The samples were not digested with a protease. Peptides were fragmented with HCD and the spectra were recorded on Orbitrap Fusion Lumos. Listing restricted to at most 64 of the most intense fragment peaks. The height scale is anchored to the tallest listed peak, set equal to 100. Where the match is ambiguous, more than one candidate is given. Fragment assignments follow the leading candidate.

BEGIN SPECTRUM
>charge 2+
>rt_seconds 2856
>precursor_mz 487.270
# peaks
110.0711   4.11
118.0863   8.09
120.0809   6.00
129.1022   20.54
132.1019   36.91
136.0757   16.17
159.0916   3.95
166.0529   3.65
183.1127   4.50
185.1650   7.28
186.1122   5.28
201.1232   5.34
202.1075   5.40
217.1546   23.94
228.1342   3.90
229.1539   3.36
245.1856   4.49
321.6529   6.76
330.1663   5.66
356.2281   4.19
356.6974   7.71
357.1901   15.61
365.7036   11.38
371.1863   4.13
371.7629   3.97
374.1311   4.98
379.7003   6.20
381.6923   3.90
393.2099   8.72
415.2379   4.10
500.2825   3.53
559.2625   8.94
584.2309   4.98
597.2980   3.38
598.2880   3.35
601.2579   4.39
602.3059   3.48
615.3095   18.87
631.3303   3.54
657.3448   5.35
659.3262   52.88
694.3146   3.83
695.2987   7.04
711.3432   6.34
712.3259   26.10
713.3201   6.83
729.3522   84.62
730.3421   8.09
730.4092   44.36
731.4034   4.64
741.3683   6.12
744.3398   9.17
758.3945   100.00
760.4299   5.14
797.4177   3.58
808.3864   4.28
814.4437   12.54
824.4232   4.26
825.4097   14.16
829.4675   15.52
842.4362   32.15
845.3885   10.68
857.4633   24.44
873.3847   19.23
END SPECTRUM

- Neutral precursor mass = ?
  972.525 Da, from (m/z − 1.00728) × 2.

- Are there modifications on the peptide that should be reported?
  No.

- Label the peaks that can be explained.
  132.1019 y1, 245.1856 y2, 356.2281 b3, 500.2825 b5, 615.3095 b6, 729.3522 b7, 842.4362 b8, 597.2980 b6-H2O, 598.2880 b6-NH3, 711.3432 b7-H2O, 712.3259 b7-NH3, 824.4232 b8-H2O, 825.4097 b8-NH3, 814.4437 a8, 374.1311 int(NSGD)

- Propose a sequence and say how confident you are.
  KLNSGDNLI (confident)

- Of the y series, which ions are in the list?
  y1 and y2.

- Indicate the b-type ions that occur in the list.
  b3, b5, b6, b7 and b8.

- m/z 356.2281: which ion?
  m/z 356.2281 represents b3, namely the first 3 residues (KLN), charge 1+.